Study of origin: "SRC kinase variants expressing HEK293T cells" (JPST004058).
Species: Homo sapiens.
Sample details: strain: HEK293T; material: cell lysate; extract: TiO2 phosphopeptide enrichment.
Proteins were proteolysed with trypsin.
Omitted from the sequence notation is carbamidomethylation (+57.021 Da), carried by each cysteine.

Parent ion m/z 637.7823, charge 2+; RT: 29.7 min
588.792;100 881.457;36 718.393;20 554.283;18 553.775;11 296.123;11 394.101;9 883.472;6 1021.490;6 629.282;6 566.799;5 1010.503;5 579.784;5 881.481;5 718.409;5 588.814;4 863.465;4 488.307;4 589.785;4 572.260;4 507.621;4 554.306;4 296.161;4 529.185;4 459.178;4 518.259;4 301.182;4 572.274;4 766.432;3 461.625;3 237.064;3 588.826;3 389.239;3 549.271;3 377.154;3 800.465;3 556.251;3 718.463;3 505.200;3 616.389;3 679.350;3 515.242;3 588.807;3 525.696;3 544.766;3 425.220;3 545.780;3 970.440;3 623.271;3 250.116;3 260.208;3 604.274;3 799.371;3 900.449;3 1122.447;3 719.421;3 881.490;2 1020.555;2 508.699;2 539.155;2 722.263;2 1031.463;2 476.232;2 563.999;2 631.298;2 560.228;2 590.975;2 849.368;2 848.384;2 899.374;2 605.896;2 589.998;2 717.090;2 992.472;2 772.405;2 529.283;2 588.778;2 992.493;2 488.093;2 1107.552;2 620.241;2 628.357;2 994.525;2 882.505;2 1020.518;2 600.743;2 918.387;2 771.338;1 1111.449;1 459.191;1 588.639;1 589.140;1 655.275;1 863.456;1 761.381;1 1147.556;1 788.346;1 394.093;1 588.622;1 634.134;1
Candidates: {"S(ph)PEYTEVELK": "99%"}
Modifications: phosphorylation on S1; Precursor mass error: +1.7 ppm; Intensity explained: 48%; Backbone bonds with an ion: 6 of 9; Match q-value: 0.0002; Source protein: RNA-binding protein 20 (RBM20, Q5T481); Location: 1120-1129; Organism: Homo sapiens; Precursor neutral mass: 1273.550 Da; Order not shown by the fragments: T5-E6, E8-K10
Marked peaks:
389.239,y3
488.307,y4
718.393,y6
881.457,y7
1010.503,y8
1107.552,y9
554.283,y9²⁺
394.101,b3
863.456,y7-H2O
992.493,y8-H2O
296.123,b3-H3PO4
459.191,b4-H3PO4
539.155,b4-H2O
560.228,b5-H3PO4
788.346,b7-H3PO4
237.064,a2
588.792,p-H3PO4²⁺